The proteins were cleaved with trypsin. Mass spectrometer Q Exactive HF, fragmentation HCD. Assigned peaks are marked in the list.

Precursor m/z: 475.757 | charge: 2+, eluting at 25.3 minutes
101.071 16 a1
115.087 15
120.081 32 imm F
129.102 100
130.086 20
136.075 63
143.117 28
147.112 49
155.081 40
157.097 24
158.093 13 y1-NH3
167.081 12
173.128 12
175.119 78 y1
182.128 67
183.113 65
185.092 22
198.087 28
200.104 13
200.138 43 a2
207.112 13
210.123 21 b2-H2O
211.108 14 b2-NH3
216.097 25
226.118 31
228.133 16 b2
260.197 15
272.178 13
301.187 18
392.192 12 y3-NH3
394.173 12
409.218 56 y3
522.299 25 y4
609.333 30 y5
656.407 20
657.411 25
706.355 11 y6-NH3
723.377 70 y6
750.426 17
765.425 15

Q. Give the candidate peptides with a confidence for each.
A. {"QVNSISFR": "99%"}

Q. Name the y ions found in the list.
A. y1, y3, y4, y5 and y6.

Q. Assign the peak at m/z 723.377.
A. m/z 723.377 corresponds to y6, i.e. the last 6 residues (NSISFR), charge 1+.

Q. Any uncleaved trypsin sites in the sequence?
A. No site was missed.